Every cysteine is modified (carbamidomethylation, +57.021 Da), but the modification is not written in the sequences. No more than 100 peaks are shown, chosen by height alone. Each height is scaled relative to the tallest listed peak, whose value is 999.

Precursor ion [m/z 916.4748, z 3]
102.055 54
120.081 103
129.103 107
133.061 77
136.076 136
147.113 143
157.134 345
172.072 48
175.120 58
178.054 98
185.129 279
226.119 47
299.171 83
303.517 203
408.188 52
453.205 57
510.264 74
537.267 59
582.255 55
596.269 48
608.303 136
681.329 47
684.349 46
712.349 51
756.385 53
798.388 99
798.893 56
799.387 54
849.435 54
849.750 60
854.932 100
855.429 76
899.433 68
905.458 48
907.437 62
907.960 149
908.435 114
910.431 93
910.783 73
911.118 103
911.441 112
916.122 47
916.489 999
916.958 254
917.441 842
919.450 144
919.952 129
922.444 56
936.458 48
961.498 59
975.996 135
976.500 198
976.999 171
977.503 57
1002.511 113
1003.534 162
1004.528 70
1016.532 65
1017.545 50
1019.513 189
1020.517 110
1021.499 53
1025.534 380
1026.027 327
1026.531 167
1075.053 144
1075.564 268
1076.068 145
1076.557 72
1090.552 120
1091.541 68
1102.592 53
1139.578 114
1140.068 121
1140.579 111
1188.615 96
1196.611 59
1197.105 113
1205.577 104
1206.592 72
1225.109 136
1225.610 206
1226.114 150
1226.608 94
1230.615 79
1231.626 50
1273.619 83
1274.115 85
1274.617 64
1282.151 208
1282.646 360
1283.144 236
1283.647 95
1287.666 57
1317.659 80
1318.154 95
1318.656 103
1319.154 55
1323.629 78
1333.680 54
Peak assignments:
  147.113 y1 +K
  537.267 y4 +NFE
  608.303 y5 +A
  1019.513 y9
  510.264 y9²⁺
  1090.552 y10 +A
  1205.577 y11 +D
  1333.680 y12 +K
  798.388 y14²⁺ +FD
  854.932 y15²⁺ +L
  919.450 y16²⁺ +E
  975.996 y17²⁺ +I
  1025.534 y18²⁺ +V
  1075.053 y19²⁺ +V
  1139.578 y20²⁺ +E
  1196.611 y21²⁺ +N
  1225.109 y22²⁺ +G
  1282.151 y23²⁺ +N
  1317.659 y24²⁺ +A
  185.129 b2 +LA
  299.171 b3 +N
  129.103 y1-H2O
  910.431 y16-H2O²⁺
  1016.532 y18-H2O²⁺
  1273.619 y23-NH3²⁺
  453.205 b5-NH3
  582.255 b6-NH3
  681.329 b7-NH3
  1282.646 b12-NH3
  961.498 b18-H2O²⁺
  157.134 a2
  910.783 precursor-NH3³⁺
  172.072 int. NG
  102.055 imm(E)
  120.081 imm(F)
  798.893 y14²⁺ M+1
  855.429 y15²⁺ M+1
  911.118 precursor-NH3³⁺ M+1
  919.952 y16²⁺ M+1
  976.500 y17²⁺ M+1
  976.999 y17²⁺ M+2
  977.503 y17²⁺ M+3
  1020.517 y9 M+1
  1026.027 y18²⁺ M+1
  1026.531 y18²⁺ M+2
  1197.105 y21²⁺ M+1
  1225.610 y22²⁺ M+1
  1226.114 y22²⁺ M+2
  1226.608 y22²⁺ M+3
  1274.115 y23-NH3²⁺ M+1
  1274.617 y23-NH3²⁺ M+2
  1283.647 b12-NH3 M+1
  1318.154 y24²⁺ M+1
  1318.656 y24²⁺ M+2
  1319.154 y24²⁺ M+3
Best hit: LANGNEVVIELFDKDAPNTVANFEK
Estimated probability: 99%
PTMs: none; Theoretical neutral mass: 2746.3814 Da; Bonds covered: 18 of 24; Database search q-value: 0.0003; Measured neutral mass: 2746.403 Da; Order not shown by the fragments: F12-D13, P17-V20, N22-E24

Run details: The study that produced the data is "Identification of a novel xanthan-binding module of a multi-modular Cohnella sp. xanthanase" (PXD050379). Species: Cohnella sp. Culture supernatants in LDS buffer, short NuPAGE run, in-gel trypsin digestion; nanoLC C18 110 min gradient on Q Exactive HF-X, positive DDA HCD; MaxQuant LFQ. Conditions of this sample: strain: 56 VKM B-36720; genome: JAZDQE000000000; material: culture supernatant (secretome); extract: in-gel tryptic digest. Proteins were digested with trypsin. Fragmentation method: HCD.